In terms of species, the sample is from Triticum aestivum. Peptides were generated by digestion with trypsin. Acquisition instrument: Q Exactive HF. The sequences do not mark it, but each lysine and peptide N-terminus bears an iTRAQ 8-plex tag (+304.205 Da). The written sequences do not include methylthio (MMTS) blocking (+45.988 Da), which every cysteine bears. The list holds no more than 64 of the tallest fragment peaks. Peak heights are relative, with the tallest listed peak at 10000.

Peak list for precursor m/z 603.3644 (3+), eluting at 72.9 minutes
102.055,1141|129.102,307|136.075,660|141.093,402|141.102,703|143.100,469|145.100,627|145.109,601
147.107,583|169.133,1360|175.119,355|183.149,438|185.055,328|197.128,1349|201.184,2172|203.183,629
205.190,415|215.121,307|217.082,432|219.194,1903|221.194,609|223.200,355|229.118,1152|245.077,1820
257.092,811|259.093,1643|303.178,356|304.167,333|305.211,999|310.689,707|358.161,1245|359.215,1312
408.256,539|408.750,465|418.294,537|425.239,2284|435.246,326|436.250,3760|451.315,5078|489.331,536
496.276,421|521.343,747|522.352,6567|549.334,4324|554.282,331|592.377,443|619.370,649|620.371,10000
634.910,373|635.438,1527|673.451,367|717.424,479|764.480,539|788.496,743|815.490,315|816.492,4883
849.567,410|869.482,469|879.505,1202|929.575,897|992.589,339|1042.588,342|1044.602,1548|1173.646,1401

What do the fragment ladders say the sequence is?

Charge 3+ and m/z 603.3644 put the neutral mass of the precursor at 1807.071 Da.

The y series is read from the C-terminus and starts from water plus a proton (19.018):
y1 451.315: +432.297 = K(+304.21)
y2 522.352: +71.037 = A
y3 635.438: +113.086 = L/I
y4 764.480: +129.042 = E
y5 879.505: +115.025 = D
y6 992.589: +113.084 = L/I
The gap from the last y ion to the whole peptide (MH+) is 815.49, which corresponds to an unread stretch

The b ladder begins at 1.007 (a proton) and is read from the N-terminus:
b1 436.250: +435.243 = M with the terminal +304.21
b2 549.334: +113.084 = L/I
b3 620.371: +71.037 = A
b4 717.424: +97.053 = P
b5 816.492: +99.068 = V
b6 929.575: +113.083 = L/I
b7 1044.602: +115.027 = D
b8 1173.646: +129.044 = E
From the last b ion to the whole peptide (MH+ - H2O): 616.42 = an unread stretch

The peptide in the match is MIAPVIDELAK, at 1807.074 Da by calculation. These steps cannot tell L from I.

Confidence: firm, 99%
Peak annotations:
102.055,Imm-E
169.133,int PV-CO
197.128,int PV
217.082,int DE-CO
229.118,int ID
245.077,int DE
305.211,cleaved tag
358.161,int IDE
408.256,a1
425.239,int PVID
436.250,b1
451.315,y1
521.343,a2
522.352,y2
549.334,b2
554.282,int PVIDE
592.377,a3
620.371,b3
635.438,y3
717.424,b4
764.480,y4
788.496,a5
816.492,b5
879.505,y5
929.575,b6
992.589,y6
1044.602,b7
1173.646,b8